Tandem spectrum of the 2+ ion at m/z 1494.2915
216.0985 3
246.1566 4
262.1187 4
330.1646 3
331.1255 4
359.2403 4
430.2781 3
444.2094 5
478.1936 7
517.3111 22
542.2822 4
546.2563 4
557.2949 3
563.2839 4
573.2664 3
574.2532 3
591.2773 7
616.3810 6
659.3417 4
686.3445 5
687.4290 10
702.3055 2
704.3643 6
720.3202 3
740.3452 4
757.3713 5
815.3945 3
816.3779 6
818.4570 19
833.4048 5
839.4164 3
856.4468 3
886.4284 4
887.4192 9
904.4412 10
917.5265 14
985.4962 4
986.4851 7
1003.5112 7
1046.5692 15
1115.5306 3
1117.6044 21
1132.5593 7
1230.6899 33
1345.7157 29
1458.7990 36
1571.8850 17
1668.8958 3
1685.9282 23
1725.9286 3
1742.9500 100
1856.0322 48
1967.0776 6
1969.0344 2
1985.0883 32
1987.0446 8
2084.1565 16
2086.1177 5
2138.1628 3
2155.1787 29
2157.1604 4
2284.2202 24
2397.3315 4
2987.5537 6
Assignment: FNTDLLEAVELGNLLDLAEVMAVSALAR
Reliability: 99%
Elemental formula: C132H219N33O43S; Error: -0.0 ppm; Bonds covered: 23 of 27; Protein match: Succinate dehydrogenase flavoprotein subunit (sdhA2, A0ABY3Z053); Order taken from the database: F1-N2, T3-D4, M21-A22, A27-R28
Peak annotations:
216.0985 3 int NT
246.1566 4 y2
262.1187 4 b2
330.1646 3 int TDL
331.1255 4 int NTD
359.2403 4 y3
430.2781 3 y4
444.2094 5 int NTDL
478.1936 7 b4
517.3111 22 y5
542.2822 4 unassigned
546.2563 4 unassigned
557.2949 3 unassigned
563.2839 4 a5
573.2664 3 b5-H2O
574.2532 3 b5-NH3
591.2773 7 b5
616.3810 6 y6
659.3417 4 unassigned
686.3445 5 unassigned
687.4290 10 unassigned
702.3055 2 unassigned
704.3643 6 b6
720.3202 3 unassigned
740.3452 4 unassigned
757.3713 5 unassigned
815.3945 3 b7-H2O
816.3779 6 b7-NH3
818.4570 19 y8
833.4048 5 b7
839.4164 3 unassigned
856.4468 3 unassigned
886.4284 4 b8-H2O
887.4192 9 b8-NH3
904.4412 10 b8
917.5265 14 y9
985.4962 4 b9-H2O
986.4851 7 b9-NH3
1003.5112 7 b9
1046.5692 15 y10
1115.5306 3 b10-NH3
1117.6044 21 y11
1132.5593 7 b10
1230.6899 33 y12
1345.7157 29 y13
1458.7990 36 y14
1571.8850 17 y15
1668.8958 3 y16-NH3
1685.9282 23 y16
1725.9286 3 y17-NH3
1742.9500 100 y17
1856.0322 48 y18
1967.0776 6 y19-H2O
1969.0344 2 unassigned
1985.0883 32 y19
1987.0446 8 unassigned
2084.1565 16 y20
2086.1177 5 unassigned
2138.1628 3 y21-NH3
2155.1787 29 y21
2157.1604 4 unassigned
2284.2202 24 y22
2397.3315 4 unassigned
2987.5537 6 unassigned

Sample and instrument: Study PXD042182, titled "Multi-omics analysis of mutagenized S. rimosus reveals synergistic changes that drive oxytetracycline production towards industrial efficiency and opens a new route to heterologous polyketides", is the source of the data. Sample source (organism): Streptomyces rimosus subsp. rimosus. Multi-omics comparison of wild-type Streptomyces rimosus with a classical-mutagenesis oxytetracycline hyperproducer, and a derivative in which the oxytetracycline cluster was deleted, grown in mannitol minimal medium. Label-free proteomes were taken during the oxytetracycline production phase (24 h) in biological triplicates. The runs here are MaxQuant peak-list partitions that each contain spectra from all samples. Sample conditions: material: cells. Digestion enzyme: trypsin. The mass spectrometer was Q Exactive HF. Where isotope peaks gave a fragment's charge, it was converted to its singly charged m/z.